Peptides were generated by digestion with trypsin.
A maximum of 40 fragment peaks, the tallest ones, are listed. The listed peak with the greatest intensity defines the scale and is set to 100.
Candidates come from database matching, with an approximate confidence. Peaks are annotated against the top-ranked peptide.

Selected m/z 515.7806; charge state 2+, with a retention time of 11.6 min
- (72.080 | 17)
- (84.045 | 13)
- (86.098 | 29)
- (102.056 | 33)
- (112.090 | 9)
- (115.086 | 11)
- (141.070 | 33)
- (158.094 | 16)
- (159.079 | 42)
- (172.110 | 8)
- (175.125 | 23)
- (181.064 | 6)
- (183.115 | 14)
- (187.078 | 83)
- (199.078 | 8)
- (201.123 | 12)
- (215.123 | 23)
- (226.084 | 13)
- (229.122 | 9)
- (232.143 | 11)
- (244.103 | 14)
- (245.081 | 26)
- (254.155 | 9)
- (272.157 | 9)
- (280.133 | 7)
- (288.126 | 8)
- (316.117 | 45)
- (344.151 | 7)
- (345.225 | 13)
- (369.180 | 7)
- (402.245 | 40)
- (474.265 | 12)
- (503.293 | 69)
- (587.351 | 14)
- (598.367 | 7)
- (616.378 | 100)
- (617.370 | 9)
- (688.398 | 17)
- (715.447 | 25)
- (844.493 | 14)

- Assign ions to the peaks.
  616.378 (y6), 503.293 (y5), 316.117 (b3), 159.079 (a2), 402.245 (y4), 102.056 (imm E), 86.098 (imm L/I), 245.081 (DE internal), 715.447 (y7), 175.125 (y1), 72.080 (imm V), 158.094 (y1-NH3), 844.493 (y8), 345.225 (y3), 84.045 (imm E-H2O), 201.123 (EV-CO internal), 232.143 (y2), 112.090 (imm R-NH3), 272.157 (LTG internal), 229.122 (EV internal), 254.155 (LTG-H2O internal), 288.126 (a3), 344.151 (DEV internal), 598.367 (y6-H2O)

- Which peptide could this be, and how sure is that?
  ADEVLTGLGR
How sure: high, 99%

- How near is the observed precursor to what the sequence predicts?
  The m/z calculates to 515.7800, so the error is +1.1 ppm.